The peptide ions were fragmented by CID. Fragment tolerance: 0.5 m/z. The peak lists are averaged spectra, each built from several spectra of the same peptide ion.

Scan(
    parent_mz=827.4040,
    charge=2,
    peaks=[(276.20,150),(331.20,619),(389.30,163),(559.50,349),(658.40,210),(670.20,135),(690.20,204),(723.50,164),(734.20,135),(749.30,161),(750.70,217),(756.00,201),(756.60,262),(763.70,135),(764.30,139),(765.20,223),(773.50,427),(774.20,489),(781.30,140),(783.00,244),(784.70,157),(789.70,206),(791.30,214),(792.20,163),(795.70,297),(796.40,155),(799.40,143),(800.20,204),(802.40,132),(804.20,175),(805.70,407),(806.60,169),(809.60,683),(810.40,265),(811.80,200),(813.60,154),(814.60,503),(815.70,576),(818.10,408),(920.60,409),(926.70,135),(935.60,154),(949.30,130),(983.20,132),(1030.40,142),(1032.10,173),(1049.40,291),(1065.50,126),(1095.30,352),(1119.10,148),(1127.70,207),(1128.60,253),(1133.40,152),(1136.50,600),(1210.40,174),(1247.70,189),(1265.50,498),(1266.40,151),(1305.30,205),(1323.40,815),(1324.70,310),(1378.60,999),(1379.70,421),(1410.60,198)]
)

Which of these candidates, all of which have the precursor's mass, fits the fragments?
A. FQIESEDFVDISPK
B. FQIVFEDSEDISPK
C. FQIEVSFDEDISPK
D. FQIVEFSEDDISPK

Option A: FQIESEDFVDISPK.

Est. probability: 99%
Identified fragments: y3 (331.20); y5 (559.50); y6 (658.40); y7 (805.70); y8 (920.60); y9 (1049.40); y10 (1136.50); y11 (1265.50); y12 (1378.60); b2 (276.20); b3 (389.30); b6 (734.20); b9 (1095.30); b10 (1210.40); b11 (1323.40); b12 (1410.60); precursor-18^2 (818.10); y7 isotope (806.60); y11 isotope (1266.40); y12 isotope (1379.70)